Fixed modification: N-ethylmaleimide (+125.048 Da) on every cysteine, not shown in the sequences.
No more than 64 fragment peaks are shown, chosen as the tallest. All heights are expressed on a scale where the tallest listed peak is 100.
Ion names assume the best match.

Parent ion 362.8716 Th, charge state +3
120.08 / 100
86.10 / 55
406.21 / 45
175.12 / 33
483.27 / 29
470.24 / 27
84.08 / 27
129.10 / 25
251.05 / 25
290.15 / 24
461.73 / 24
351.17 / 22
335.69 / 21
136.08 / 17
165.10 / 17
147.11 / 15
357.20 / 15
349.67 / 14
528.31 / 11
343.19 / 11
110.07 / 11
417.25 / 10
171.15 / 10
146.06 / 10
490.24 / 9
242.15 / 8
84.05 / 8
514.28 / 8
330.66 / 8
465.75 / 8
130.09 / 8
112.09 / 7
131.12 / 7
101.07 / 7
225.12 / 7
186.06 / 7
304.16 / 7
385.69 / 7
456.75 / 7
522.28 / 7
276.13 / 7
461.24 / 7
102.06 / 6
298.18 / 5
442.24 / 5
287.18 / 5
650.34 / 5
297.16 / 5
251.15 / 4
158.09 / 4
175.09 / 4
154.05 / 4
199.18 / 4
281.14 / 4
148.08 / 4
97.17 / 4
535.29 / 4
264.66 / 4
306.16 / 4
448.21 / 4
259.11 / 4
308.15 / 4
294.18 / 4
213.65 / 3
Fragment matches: y1+ +R at 175.12; y2+ +E at 304.16; y3+ +L at 417.25; y7++ at 465.75; b3++ +RLR at 213.65; b5++ +ED at 335.69; b7++ +LE at 456.75; y1-NH3+ at 158.09; prec-NH3+++ at 357.20; imm. E-H2O at 84.05; imm. L/I at 86.10; imm. E at 102.06; imm. R-NH3 at 112.09
Proposed peptide: RLREDLER
How sure: 99%
Mods: none; Calculated mass: 1085.5942 Da; Mass error: -1.1 ppm; Share of listed intensity explained: 22%; Cleavages seen: 5 of 7; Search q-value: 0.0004; Organism: Drosophila melanogaster; Observed mass: 1085.593 Da; Stretches of unproven order: L2-R3, E4-D5

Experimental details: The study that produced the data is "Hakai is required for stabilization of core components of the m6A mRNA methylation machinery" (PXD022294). Biological source: Drosophila melanogaster. Conditions of this sample: strain: S2R+; material: cells; genotype: control knockdown (lacZ dsRNA). Enzymatic digestion was performed using trypsin. Fragmentation by HCD; spectra measured on Q Exactive Plus.